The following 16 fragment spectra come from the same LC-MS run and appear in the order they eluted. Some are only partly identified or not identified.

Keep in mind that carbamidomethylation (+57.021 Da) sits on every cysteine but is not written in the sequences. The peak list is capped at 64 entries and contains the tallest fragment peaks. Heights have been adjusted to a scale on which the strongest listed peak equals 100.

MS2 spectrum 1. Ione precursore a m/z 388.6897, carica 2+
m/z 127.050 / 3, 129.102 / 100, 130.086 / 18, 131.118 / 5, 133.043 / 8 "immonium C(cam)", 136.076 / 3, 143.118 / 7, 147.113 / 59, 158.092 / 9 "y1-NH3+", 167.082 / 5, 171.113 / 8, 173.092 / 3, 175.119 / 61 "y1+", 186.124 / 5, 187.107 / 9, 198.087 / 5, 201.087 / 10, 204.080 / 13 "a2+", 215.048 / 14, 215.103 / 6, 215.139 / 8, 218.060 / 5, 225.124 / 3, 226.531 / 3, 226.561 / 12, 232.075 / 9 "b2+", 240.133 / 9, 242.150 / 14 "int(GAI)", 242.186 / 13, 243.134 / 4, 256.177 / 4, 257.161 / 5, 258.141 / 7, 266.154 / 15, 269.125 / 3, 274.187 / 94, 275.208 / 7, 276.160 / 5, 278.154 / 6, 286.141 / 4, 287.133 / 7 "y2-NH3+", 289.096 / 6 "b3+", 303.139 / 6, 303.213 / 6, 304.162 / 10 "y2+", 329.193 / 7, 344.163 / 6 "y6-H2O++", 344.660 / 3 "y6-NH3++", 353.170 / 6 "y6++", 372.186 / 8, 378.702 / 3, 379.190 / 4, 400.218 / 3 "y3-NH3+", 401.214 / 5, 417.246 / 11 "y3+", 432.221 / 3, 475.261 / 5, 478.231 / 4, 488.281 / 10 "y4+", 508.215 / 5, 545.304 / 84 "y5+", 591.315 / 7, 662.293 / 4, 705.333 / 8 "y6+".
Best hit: ACGAIER (firm)
Formula: C30H53N11O11S
Monoisotopic mass: 775.3647 Da
Backbone bonds with an ion: 6 of 6

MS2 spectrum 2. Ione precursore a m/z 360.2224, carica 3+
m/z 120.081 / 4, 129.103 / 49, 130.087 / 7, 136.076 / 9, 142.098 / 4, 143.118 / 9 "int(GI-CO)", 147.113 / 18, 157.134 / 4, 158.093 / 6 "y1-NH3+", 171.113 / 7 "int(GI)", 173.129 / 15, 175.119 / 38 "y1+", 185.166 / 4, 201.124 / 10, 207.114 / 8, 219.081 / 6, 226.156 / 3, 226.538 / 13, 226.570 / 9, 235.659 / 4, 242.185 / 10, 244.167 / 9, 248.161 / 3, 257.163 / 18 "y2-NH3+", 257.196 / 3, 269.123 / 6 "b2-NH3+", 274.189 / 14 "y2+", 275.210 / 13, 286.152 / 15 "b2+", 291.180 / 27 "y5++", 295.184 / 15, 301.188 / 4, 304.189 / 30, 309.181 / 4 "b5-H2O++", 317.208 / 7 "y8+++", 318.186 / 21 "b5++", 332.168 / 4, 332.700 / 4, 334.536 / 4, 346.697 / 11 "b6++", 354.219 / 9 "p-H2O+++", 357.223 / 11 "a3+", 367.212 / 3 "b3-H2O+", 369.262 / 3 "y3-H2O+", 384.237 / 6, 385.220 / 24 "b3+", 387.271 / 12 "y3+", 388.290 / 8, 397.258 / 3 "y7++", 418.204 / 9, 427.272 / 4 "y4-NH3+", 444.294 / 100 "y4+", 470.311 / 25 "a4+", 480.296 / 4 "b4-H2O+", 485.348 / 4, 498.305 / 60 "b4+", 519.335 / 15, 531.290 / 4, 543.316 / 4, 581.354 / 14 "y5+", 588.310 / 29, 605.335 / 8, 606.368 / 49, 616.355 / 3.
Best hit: ERVIHGIVR (firm)
Formula: C47H83N17O12
Monoisotopic mass: 1077.6407 Da
Backbone bonds with an ion: 8 of 8

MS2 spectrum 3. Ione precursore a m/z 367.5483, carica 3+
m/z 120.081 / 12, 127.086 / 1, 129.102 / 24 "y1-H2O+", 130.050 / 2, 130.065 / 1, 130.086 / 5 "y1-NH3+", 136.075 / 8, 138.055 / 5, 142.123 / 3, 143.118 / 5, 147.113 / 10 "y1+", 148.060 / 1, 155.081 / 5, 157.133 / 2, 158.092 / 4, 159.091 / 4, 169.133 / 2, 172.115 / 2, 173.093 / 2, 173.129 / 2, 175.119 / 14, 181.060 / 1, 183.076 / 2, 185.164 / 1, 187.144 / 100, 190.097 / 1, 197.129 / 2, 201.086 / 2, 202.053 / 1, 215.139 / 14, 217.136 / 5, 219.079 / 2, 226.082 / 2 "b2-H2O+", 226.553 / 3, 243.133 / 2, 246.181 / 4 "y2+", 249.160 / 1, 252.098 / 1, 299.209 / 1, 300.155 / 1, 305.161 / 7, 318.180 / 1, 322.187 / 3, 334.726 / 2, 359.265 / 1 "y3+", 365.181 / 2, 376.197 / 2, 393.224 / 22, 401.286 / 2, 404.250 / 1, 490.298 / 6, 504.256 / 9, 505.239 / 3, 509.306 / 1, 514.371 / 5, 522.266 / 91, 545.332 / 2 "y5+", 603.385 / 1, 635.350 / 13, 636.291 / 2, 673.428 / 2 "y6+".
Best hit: ENALKDALVK (good)
Formula: C48H85N13O16
Monoisotopic mass: 1099.6237 Da
Backbone bonds with an ion: 5 of 9

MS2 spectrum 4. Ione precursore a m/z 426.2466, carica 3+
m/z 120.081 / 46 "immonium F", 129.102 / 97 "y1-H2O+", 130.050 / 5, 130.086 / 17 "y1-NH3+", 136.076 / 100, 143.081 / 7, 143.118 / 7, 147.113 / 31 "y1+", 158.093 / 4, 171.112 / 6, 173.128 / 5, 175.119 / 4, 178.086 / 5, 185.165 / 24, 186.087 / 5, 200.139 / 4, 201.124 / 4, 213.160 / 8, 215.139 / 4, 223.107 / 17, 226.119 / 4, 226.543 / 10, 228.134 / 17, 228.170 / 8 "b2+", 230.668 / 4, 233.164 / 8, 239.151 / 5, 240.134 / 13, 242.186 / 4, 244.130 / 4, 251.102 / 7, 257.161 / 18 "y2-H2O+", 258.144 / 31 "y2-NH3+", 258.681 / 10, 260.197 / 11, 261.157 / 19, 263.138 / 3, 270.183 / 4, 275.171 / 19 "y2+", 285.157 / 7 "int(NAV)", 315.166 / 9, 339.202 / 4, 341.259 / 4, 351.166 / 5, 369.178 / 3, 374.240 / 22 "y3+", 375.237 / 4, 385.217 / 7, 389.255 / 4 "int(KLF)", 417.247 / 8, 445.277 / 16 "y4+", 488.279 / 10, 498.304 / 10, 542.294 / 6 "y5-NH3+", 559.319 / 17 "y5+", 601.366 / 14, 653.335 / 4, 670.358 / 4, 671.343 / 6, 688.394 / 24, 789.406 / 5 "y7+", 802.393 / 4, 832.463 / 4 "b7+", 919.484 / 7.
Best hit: VKLFTENAVQK (firm)
Formula: C58H97N15O17
Monoisotopic mass: 1275.7187 Da
Backbone bonds with an ion: 7 of 10

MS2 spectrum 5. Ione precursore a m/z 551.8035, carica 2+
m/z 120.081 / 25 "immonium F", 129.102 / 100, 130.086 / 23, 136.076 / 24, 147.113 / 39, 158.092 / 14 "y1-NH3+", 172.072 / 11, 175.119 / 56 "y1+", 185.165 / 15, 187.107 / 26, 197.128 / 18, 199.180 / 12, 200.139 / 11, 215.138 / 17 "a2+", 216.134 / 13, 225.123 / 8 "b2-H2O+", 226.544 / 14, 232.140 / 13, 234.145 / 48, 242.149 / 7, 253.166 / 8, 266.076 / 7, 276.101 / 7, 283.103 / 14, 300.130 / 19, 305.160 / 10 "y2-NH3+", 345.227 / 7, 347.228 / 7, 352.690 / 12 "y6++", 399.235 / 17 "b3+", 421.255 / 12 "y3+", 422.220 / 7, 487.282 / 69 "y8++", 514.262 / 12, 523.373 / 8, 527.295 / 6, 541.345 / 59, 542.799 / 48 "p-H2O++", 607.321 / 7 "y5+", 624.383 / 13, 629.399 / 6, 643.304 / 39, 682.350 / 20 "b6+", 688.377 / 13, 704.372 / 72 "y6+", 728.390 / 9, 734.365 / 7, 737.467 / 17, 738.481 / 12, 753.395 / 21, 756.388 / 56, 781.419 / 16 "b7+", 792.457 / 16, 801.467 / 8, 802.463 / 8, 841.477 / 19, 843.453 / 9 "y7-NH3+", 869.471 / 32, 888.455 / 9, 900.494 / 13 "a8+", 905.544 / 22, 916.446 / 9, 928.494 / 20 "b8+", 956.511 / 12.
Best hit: ELRPGEVFR (firm)
Formula: C49H79N15O14
Monoisotopic mass: 1101.5931 Da
Backbone bonds with an ion: 6 of 8

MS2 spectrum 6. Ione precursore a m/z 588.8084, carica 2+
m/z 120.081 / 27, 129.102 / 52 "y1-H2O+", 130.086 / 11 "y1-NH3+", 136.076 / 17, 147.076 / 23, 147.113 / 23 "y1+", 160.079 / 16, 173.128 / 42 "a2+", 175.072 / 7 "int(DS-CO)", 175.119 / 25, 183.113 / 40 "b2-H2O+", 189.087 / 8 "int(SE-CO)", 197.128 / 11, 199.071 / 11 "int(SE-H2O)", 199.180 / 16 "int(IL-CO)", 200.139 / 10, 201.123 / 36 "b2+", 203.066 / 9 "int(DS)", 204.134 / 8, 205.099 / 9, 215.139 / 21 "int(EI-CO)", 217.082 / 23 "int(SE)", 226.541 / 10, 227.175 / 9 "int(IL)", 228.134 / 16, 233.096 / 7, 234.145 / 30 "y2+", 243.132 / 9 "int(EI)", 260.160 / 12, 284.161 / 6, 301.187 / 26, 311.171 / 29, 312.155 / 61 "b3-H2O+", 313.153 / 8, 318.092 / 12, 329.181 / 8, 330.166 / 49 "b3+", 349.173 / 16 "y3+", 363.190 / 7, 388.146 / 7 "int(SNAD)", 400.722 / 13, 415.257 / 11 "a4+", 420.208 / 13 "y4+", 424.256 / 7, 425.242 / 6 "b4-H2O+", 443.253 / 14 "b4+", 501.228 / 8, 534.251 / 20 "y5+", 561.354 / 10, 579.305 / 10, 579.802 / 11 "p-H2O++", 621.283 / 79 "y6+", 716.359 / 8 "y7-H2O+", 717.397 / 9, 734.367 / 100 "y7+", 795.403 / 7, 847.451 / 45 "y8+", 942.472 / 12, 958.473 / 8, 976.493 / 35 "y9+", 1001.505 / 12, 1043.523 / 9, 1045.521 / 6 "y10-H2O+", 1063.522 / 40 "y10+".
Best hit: LSEILSNADSK (firm)
Formula: C49H85N13O20
Monoisotopic mass: 1175.6034 Da
Backbone bonds with an ion: 10 of 10

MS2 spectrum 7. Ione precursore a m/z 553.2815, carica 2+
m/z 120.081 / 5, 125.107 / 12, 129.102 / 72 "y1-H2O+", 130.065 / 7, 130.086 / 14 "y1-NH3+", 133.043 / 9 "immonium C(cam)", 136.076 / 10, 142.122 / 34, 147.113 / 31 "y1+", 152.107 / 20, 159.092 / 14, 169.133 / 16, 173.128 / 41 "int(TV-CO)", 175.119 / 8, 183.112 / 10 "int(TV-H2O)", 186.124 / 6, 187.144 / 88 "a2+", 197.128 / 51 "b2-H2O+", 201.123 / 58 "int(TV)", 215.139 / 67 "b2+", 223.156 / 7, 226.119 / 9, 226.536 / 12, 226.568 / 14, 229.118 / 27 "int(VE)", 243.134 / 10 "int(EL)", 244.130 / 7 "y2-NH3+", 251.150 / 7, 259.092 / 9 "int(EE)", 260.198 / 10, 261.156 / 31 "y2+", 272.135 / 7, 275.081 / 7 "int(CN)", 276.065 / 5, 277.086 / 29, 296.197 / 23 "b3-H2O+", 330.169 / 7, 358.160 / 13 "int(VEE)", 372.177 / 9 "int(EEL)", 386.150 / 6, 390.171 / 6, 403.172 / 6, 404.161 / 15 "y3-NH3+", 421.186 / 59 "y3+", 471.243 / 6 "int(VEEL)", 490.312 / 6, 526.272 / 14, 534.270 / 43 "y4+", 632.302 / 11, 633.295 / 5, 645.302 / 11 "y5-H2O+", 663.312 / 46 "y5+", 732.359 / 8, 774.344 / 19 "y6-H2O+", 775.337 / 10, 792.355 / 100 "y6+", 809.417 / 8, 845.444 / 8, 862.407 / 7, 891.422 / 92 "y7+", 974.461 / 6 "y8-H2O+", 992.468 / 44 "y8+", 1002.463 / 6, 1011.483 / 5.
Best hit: LTVEELCNK (firm)
Formula: C46H80N12O17S
Monoisotopic mass: 1104.5485 Da
Backbone bonds with an ion: 8 of 8

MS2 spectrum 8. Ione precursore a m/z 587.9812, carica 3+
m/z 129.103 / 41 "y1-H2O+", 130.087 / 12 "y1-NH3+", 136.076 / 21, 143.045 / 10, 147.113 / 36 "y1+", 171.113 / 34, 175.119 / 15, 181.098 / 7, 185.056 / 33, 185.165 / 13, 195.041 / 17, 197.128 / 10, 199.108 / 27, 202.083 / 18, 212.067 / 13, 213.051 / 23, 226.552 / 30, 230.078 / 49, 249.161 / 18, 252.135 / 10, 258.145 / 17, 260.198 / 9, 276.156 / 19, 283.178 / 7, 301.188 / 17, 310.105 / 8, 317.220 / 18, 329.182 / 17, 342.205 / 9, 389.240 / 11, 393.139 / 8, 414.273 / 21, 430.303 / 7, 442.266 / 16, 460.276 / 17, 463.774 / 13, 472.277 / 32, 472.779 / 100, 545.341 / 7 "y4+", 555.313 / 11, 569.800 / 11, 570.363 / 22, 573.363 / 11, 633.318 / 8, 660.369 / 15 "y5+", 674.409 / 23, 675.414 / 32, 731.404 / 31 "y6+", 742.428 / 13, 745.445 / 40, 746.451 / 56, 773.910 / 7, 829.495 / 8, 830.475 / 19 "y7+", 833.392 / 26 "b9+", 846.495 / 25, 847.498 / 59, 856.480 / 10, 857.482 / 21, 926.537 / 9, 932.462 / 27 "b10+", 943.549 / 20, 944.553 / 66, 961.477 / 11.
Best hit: SGEAGRGFAVVADEIRK (good)
Formula: C75H124N24O25
Monoisotopic mass: 1760.9169 Da
Backbone bonds with an ion: 6 of 16
Probably co-isolated: DNPTATLAIEK [z=2] - b2+ = 230.08 | y2+ = 276.16 | y3+ = 389.24 | y4+ = 460.28 | y5+ = 573.36 | y6+ = 674.41 | y7+ = 745.45 | y8+ = 846.50 | y9+ = 943.55

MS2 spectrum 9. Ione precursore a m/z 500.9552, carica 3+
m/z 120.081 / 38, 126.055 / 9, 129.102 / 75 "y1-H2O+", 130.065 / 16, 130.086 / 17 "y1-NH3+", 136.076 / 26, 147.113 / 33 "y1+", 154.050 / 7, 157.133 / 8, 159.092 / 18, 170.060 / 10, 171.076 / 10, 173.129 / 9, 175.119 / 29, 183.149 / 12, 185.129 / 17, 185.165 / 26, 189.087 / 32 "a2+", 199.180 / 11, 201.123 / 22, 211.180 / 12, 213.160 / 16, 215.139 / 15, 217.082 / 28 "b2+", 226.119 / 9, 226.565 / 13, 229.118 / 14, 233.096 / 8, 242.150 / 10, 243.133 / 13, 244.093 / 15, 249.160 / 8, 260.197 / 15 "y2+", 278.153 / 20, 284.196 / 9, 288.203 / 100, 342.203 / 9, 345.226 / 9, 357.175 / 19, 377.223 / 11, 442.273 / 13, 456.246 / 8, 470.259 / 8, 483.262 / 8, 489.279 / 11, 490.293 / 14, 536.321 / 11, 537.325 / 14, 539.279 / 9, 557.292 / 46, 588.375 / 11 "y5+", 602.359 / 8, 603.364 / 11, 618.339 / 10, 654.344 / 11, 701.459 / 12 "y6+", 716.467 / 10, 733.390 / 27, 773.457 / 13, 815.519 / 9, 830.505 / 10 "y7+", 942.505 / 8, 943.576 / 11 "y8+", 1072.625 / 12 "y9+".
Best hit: SEIVELELAEKIK (firm)
Formula: C67H117N15O23
Monoisotopic mass: 1499.8447 Da
Backbone bonds with an ion: 8 of 12

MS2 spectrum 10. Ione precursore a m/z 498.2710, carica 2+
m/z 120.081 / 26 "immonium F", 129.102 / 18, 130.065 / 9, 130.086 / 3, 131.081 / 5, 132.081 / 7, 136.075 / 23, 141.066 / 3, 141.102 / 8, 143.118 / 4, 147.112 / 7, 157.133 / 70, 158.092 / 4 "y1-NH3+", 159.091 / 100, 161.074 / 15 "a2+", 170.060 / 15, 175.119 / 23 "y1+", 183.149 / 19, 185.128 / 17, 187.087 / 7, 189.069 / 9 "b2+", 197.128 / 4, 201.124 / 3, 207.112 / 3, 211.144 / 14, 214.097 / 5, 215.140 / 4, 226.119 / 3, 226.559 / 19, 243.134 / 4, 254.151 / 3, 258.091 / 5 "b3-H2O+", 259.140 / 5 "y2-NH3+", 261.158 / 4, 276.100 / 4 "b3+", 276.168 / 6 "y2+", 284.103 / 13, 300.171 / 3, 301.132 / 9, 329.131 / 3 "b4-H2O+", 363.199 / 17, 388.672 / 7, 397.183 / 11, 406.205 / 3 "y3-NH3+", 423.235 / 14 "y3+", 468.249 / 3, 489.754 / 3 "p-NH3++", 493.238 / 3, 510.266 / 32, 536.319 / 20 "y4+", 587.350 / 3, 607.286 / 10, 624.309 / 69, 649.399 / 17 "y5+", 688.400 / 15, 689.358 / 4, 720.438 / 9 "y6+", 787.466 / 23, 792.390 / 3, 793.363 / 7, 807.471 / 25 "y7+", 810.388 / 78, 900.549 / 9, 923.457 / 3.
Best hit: GMSALIFTR (firm)
Formula: C44H74N12O12S
Monoisotopic mass: 994.5270 Da
Backbone bonds with an ion: 7 of 8
Probably co-isolated: ALWNFSTR [z=2] - b2+ = 185.13 | y3+ = 363.20 | y4+ = 510.27 | y5+ = 624.31 | y6+ = 810.39

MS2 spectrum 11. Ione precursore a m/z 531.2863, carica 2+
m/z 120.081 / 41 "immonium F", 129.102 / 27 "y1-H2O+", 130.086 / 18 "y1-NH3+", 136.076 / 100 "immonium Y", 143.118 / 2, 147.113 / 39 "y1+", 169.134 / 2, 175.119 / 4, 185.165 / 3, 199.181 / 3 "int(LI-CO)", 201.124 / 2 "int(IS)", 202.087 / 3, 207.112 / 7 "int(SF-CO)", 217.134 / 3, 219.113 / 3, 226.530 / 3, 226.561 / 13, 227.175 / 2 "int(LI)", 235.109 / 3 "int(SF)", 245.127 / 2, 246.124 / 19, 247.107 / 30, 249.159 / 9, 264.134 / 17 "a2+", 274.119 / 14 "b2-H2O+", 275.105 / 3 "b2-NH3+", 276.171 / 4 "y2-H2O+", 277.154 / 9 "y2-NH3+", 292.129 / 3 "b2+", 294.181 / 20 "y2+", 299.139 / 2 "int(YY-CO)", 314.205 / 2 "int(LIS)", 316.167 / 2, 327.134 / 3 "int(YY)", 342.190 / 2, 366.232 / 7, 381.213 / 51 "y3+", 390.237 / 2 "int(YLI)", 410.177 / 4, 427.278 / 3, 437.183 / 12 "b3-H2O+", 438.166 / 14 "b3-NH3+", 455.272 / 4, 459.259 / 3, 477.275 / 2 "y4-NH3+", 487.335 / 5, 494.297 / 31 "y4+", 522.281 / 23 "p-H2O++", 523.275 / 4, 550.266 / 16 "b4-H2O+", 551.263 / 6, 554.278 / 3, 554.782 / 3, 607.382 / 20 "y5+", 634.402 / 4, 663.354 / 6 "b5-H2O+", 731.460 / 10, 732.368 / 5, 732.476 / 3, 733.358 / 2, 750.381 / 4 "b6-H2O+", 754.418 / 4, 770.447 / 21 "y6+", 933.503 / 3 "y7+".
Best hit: QYYLISFK (firm)
Formula: C53H76N10O13
Monoisotopic mass: 1060.5593 Da
Backbone bonds with an ion: 7 of 7

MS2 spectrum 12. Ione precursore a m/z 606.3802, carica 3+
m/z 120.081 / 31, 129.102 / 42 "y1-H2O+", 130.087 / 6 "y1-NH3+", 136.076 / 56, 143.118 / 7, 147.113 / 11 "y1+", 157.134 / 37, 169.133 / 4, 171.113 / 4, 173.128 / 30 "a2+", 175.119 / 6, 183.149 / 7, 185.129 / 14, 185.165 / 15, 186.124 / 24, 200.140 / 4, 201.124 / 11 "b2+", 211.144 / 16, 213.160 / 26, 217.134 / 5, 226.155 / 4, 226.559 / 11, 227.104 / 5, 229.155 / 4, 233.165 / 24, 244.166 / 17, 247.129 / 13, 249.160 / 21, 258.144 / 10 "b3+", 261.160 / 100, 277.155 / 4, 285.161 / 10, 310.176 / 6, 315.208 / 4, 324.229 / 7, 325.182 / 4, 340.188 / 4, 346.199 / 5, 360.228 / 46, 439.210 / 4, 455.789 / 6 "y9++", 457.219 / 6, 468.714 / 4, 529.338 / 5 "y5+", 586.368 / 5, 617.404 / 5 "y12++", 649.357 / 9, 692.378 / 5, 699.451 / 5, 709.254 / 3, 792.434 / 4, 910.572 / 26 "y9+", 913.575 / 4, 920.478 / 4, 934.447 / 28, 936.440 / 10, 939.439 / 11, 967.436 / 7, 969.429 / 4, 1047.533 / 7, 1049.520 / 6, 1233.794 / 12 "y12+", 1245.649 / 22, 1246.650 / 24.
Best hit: SIGINVPIIPGVKPVVSK (good)
Formula: C85H149N21O22
Monoisotopic mass: 1816.1186 Da
Backbone bonds with an ion: 6 of 17

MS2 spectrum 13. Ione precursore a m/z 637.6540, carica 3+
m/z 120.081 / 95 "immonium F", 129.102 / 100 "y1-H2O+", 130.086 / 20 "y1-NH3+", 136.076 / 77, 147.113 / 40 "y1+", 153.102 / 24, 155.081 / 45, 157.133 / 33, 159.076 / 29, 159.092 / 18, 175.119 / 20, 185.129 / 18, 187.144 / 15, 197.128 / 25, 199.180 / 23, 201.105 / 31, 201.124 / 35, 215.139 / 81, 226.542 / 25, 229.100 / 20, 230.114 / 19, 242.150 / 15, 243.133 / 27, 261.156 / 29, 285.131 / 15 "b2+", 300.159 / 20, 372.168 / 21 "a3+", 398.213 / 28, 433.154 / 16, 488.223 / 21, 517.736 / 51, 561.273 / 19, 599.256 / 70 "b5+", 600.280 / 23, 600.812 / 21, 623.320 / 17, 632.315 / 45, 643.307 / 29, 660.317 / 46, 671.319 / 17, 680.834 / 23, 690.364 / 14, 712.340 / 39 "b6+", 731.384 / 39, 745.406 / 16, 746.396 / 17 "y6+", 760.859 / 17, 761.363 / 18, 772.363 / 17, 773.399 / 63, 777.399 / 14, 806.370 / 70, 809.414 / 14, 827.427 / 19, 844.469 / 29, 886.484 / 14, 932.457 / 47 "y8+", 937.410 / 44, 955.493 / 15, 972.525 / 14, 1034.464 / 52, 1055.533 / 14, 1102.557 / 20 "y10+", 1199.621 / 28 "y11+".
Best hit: HFDAQIPGIGELEELDK (good)
Formula: C85H131N21O29
Monoisotopic mass: 1909.9422 Da
Backbone bonds with an ion: 7 of 16

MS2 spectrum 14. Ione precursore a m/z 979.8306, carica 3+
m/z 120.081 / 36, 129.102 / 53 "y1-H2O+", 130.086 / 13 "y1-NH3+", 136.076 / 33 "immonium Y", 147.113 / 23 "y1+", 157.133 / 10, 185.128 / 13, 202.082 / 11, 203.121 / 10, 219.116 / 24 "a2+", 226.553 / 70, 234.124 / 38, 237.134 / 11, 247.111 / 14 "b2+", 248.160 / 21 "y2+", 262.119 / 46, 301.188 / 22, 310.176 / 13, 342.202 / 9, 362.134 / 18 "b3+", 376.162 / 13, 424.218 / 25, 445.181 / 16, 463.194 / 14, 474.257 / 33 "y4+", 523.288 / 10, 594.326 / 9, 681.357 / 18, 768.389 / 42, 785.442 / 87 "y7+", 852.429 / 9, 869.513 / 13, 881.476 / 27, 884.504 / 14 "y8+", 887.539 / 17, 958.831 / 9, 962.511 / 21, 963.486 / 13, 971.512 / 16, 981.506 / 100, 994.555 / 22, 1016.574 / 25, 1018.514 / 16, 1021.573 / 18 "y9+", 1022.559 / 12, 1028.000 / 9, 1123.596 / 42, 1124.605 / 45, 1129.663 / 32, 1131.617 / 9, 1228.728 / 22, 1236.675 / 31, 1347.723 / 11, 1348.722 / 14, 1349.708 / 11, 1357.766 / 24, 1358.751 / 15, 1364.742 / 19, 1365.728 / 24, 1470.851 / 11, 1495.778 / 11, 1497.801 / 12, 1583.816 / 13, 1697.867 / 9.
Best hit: M[+15.9949]VDLDTLYKESDYITIHVPLTPETK (good)
Formula: C132H209N29O44S
Monoisotopic mass: 2936.4729 Da
Backbone bonds with an ion: 8 of 24

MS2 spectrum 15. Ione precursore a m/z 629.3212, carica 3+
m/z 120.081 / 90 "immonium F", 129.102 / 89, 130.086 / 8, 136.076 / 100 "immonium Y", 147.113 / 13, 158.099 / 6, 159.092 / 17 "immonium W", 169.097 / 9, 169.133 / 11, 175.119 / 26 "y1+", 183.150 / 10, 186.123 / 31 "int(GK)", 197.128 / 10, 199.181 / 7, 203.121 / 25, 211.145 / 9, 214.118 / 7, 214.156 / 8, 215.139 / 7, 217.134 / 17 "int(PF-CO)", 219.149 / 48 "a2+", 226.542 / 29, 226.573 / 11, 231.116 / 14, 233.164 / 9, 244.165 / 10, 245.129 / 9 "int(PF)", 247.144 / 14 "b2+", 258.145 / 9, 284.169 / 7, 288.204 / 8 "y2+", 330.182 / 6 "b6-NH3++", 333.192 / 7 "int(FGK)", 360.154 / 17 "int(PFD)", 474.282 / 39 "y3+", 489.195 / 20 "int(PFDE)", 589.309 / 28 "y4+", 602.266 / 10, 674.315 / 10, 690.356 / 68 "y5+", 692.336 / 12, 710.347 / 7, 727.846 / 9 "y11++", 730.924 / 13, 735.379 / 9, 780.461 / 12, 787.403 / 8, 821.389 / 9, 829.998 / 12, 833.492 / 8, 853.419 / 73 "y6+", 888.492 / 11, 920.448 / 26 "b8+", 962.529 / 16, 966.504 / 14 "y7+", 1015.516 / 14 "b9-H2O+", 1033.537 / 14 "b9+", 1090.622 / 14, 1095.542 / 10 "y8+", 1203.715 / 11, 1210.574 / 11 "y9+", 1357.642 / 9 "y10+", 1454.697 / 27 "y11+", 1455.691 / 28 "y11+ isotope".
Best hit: VFGKPFDELYTDWIR (firm)
Formula: C91H128N20O24
Monoisotopic mass: 1884.9410 Da
Backbone bonds with an ion: 12 of 14

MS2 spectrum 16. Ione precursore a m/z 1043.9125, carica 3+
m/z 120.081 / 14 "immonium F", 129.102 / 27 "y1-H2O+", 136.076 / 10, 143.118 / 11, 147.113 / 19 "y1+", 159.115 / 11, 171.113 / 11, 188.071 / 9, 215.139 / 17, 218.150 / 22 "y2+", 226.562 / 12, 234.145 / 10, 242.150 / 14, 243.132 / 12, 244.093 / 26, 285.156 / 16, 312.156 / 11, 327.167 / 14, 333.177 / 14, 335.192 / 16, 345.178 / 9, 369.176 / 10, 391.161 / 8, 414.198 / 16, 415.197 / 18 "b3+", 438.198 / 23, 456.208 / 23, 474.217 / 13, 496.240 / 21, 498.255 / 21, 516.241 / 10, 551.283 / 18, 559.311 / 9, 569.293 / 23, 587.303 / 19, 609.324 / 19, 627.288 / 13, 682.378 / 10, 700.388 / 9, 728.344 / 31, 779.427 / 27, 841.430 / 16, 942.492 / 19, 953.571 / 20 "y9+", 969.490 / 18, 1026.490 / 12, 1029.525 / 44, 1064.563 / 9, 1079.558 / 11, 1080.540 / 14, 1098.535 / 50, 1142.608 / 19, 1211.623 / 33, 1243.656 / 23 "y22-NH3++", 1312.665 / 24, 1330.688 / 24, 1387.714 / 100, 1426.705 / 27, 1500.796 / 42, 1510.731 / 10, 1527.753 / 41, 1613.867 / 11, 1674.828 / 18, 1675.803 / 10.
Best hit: LWDLVEDKVIQPTFLLEHPVEISPLAK (tentative)

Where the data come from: Source species: Fervidobacterium pennivorans DSM 9078. Conditions of this sample: strain: DSM 9078; genome: CP003260. The protein sample was treated with trypsin for digestion. Instrument | Orbitrap Exploris 480.